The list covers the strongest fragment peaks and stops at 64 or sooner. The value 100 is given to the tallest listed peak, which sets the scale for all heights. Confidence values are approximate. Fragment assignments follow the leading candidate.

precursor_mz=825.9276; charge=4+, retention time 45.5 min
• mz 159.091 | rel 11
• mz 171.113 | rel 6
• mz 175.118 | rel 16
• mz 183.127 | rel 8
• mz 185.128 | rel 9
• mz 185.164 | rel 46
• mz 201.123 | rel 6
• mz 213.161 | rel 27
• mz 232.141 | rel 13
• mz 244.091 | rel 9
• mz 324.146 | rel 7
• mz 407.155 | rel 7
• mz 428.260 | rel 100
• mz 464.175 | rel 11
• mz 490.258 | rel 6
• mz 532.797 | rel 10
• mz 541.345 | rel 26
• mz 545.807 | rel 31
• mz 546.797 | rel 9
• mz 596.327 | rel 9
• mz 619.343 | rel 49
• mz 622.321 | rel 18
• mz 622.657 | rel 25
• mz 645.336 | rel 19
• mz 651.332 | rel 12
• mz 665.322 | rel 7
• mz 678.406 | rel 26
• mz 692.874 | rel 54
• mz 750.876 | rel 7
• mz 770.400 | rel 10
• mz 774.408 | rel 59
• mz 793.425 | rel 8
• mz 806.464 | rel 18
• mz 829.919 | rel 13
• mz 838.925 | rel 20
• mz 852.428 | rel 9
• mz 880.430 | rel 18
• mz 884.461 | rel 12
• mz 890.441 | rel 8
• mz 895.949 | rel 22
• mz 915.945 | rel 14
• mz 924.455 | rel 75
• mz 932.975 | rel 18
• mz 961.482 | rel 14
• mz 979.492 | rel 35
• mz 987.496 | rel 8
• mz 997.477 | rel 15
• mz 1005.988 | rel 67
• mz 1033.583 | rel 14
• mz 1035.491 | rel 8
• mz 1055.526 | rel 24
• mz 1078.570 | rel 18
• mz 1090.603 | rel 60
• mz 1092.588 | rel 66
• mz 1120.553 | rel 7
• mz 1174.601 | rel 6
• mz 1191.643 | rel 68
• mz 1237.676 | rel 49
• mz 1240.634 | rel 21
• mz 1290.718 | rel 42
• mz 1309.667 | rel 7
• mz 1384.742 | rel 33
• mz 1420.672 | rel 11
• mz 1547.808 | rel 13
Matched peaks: imm. W 159.09; GI internal 171.11; y1 175.12; a2 185.16; b2 213.16; y2 232.14; NE internal 244.09; WH internal 324.15; NEY internal 407.16; y4 428.26; YGNE internal 464.18; b9^2 490.26; y5 541.35; y11^2 545.81; b10^2 546.80; b11^2 596.33; y12^2 619.34; y6 678.41; y13^2 692.87; y14^2 774.41; y7 806.46; y15-H2O^2 829.92; y15^2 838.93; y16^2 895.95; y17-NH3^2 915.95; y17^2 924.46; b9-H2O 961.48; b9 979.49; y18-NH3^2 997.48; y18^2 1005.99; y10 1033.58; y19^2 1055.53; y11 1090.60; b10 1092.59; b11 1191.64; y12 1237.68; y23^2 1240.63; b12 1290.72; y13 1384.74; y14 1547.81
Match: VIEGVWHTGIVVYGNEYFFGGGIQHLPVGR (confidence 0.99)
Formula: C156H226N40O40
Theoretical neutral mass: 3299.6880 Da
Precursor mass error: -2.0 ppm
Bonds covered: 20 of 29
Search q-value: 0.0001
Order not fixed by the main ion series: V1-I2, E3-H7, T8-G9, G21-I23, P27-V28

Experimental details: This sample is of Arabidopsis thaliana origin. Experimental condition: strain: PSB-D; material: cell suspension culture. Protease: trypsin. Analysis was carried out on Q Exactive.